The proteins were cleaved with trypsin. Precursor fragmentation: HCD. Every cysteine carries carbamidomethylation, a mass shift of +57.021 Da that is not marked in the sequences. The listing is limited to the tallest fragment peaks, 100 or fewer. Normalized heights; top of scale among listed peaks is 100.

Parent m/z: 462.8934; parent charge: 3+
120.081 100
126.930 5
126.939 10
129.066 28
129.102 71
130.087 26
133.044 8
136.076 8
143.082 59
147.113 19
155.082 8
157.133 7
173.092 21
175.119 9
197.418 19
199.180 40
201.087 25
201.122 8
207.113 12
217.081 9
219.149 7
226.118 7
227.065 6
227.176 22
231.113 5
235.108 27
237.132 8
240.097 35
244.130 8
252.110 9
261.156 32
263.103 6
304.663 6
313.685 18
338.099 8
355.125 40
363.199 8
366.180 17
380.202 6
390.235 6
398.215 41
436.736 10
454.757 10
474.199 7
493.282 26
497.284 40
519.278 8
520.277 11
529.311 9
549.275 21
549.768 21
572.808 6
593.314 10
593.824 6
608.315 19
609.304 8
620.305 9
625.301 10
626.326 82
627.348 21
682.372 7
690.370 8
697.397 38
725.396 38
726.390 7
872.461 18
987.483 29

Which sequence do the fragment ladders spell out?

A precursor at m/z 462.8934 with charge 3+ means a neutral mass of 1385.658 Da.

We read the y series from the C-terminus, starting from water plus a proton (19.018):
y1 147.113: +128.095 = K
y2 261.156: +114.043 = N
y3 398.215: +137.059 = H
y4 497.284: +99.069 = V
y5 626.326: +129.042 = E
y6 725.396: +99.070 = V
y7 872.461: +147.065 = F
y8 987.483: +115.022 = D
The whole peptide (MH+) lies 399.18 above the last y ion, matching a gap (residues unknown)

From these steps alone: [gap 399.18]DFVEVHNK.

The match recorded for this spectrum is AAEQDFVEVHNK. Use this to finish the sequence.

AAEQ weighs 399.175, for the gap of 399.18.
The whole peptide comes to 1385.658 Da, against 1385.658 measured.

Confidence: 0.99
Peak identities: imm(F) at 120.081, y1-H2O at 129.102, y1-NH3 at 130.087, b2 at 143.082, y1 at 147.113, internal AE-CO at 173.092, internal AE at 201.087, internal DF-CO at 235.108, internal VH at 237.132, a3 at 244.130, internal HN at 252.110, y2 at 261.156, internal DF at 263.103, y5-H2O++ at 304.663, y6++ at 363.199, internal EVH at 366.180, y3-H2O at 380.202, y3 at 398.215, y7++ at 436.736, y4 at 497.284, y9-H2O++ at 549.275, y9-NH3++ at 549.768, y5-H2O at 608.315, y5-NH3 at 609.304, y5 at 626.326, y6 at 725.396, y7 at 872.461, y8 at 987.483